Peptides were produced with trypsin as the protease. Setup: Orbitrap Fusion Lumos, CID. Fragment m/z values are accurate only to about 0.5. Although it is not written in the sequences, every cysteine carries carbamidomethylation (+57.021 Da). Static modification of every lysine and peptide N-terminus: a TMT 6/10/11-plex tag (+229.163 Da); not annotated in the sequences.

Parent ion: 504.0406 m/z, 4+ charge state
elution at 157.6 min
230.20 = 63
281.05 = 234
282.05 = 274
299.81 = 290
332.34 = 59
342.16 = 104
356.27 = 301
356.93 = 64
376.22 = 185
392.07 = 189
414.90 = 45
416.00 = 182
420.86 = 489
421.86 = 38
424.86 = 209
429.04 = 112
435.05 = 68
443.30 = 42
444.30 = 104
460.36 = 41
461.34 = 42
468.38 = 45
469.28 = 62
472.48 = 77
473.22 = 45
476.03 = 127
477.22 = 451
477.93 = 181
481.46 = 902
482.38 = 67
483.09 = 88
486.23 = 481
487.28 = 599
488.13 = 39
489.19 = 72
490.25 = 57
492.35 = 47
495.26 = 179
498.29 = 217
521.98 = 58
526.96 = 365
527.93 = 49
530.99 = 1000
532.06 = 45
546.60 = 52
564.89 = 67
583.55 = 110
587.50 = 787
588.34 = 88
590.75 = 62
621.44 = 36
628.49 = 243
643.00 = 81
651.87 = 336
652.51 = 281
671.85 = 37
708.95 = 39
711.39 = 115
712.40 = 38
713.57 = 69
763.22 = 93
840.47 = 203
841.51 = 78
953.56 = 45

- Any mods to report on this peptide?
  No, none.

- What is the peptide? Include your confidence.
  TLGPLELVLNTPSHHR [near certain, 99%]

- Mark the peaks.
  y7^2+ at 424.86 | y8^2+ at 481.46 | y9^2+ at 530.99 | y10^2+ at 587.50 | y10^3+ at 392.07 | y11^2+ at 651.87 | b2 at 444.30 | b4^2+ at 299.81 | b5 at 711.39 | b5^2+ at 356.27 | b6 at 840.47 | b6^2+ at 420.86 | b7 at 953.56 | b8^2+ at 526.96 | b9^2+ at 583.55 | y11-H2O^2+ at 643.00 | b5 13C at 712.40 | b6 13C at 841.51